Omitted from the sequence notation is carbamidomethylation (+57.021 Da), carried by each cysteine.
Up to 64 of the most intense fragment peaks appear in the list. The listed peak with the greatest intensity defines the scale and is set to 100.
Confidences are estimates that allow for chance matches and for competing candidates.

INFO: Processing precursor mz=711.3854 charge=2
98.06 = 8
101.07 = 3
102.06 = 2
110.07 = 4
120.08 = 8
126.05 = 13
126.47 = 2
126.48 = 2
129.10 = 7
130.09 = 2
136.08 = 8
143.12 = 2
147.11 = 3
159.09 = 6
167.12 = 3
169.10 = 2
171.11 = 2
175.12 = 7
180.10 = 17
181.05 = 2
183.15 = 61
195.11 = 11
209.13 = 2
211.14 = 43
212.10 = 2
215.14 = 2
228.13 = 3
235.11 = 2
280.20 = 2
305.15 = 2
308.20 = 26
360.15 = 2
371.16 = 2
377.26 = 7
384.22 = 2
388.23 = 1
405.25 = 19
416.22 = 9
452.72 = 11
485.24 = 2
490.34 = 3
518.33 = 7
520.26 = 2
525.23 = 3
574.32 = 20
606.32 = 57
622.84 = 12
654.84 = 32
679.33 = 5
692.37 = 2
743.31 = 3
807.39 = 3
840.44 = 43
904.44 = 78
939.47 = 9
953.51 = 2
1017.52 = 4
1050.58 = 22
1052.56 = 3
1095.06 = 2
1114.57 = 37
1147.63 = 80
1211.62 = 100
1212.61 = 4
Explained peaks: 167.12 = int PP-CO, 175.12 = y(1), 183.15 = a(2), 195.11 = int PP, 211.14 = b(2), 280.20 = a(3), 308.20 = b(3), 377.26 = a(4), 405.25 = b(4), 452.72 = y(8)++, 490.34 = a(5), 518.33 = b(5), 520.26 = y(4), 574.32 = y(11)-CH4SO++, 606.32 = y(11)++, 622.84 = y(12)-CH4SO++, 654.84 = y(12)++, 807.39 = y(7), 840.44 = y(8)-CH4SO, 904.44 = y(8), 1017.52 = y(9), 1050.58 = y(10)-CH4SO, 1114.57 = y(10), 1147.63 = y(11)-CH4SO, 1211.62 = y(11)
Assignment: LPPPIPGMVPM[Oxidation]TR (75%); else LPPPIPGM[Oxidation]VPMTR (20%)
Too few site-determining ions to place the modification firmly.
Protein: SH3 domain-containing protein (SMACR_07376, A0A8S8ZRZ9)
Location: 705-717
Measured neutral mass: 1420.756 Da

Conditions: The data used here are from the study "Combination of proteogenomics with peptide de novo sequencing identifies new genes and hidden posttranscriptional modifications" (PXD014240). Source organism: Sordaria macrospora. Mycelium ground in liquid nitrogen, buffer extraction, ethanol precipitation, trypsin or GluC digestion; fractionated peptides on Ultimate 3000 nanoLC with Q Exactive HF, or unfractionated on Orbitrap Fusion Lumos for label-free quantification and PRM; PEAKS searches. Conditions of this sample: strain: R19027 (wild type); genotype: wild type; genome: PRJNA391581; material: mycelium; time: 7 days; medium: BMM liquid medium; method: trypsin digestion, pH 8. Peptides were produced with trypsin as the protease.